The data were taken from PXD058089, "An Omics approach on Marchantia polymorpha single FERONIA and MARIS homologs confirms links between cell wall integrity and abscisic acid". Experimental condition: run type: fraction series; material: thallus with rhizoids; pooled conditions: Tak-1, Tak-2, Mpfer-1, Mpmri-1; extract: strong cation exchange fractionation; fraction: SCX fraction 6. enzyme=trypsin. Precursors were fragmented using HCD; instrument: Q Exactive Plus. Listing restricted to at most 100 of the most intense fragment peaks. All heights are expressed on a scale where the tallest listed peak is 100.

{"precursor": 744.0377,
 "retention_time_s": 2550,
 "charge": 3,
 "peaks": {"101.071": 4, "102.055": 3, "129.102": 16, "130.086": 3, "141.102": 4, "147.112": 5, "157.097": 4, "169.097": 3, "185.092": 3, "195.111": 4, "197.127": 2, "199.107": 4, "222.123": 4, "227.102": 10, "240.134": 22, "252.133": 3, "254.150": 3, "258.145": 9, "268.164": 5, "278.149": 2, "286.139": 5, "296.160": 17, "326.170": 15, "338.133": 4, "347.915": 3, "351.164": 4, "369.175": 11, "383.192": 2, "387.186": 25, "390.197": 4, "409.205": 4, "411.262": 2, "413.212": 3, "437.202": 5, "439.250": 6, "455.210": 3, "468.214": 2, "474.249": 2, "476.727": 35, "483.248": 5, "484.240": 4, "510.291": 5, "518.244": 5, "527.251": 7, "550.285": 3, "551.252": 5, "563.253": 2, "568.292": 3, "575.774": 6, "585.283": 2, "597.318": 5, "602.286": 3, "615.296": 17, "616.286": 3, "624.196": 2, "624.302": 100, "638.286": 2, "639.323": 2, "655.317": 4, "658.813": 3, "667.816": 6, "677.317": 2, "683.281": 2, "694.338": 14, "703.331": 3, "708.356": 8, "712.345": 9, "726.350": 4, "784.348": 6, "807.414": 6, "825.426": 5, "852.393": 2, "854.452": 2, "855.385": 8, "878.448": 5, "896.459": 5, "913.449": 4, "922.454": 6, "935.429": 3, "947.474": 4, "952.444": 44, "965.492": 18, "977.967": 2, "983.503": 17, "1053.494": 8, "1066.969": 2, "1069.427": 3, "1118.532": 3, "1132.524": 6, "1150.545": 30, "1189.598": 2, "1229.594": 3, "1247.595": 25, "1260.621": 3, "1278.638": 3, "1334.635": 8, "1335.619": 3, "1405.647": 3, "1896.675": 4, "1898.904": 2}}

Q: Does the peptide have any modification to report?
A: No, none to report.

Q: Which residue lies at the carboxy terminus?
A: It is lysine (K).

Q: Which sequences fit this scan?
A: EKEPEVIASPPTPAEQHNEK
Est. probability: 0.99

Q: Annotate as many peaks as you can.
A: {"Q immonium": 101.071, "a1": 102.055, "y1-H2O": 129.102, "y1-NH3": 130.086, "int PA-CO": 141.102, "y1": 147.112, "int PA": 169.097, "b3-H2O++": 185.092, "int PP": 195.111, "int PT": 199.107, "int EP": 227.102, "b2-H2O": 240.134, "b2": 258.145, "int PPT-H2O": 278.149, "int PPT": 296.160, "int PEV": 326.170, "b3-H2O": 369.175, "int SPPT": 383.192, "b3": 387.186, "y3": 390.197, "b7++": 413.212, "int PEVI": 439.250, "int EPEV": 455.210, "y8-NH3++": 468.214, "y8++": 476.727, "b9-H2O++": 483.248, "b4": 484.240, "int PEVIA": 510.291, "y9-H2O++": 518.244, "y4": 527.251, "int PAEQH": 563.253, "y10++": 575.774, "int PEVIAS": 597.318, "y11-H2O++": 615.296, "y11++": 624.302, "y5-NH3": 638.286, "y5": 655.317, "y12-H2O++": 658.813, "y12++": 667.816, "b6-H2O": 694.338, "y13++": 703.331, "b6": 712.345, "y6": 784.348, "b7-H2O": 807.414, "b7": 825.426, "y7": 855.385, "b8-H2O": 878.448, "b8": 896.459, "y17-H2O++": 913.449, "y17++": 922.454, "y8-NH3": 935.429, "y8": 952.444, "b9-H2O": 965.492, "b18++": 977.967, "b9": 983.503, "y9": 1053.494, "y10-H2O": 1132.524, "y10": 1150.545, "y11-H2O": 1229.594, "y11": 1247.595, "b12-H2O": 1260.621, "b12": 1278.638, "y12": 1334.635, "y13": 1405.647}

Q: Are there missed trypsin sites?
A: It contains 1, located after K2.

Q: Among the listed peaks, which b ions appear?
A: b2, b3, b4, b6, b7, b8, b9, b12 and b18.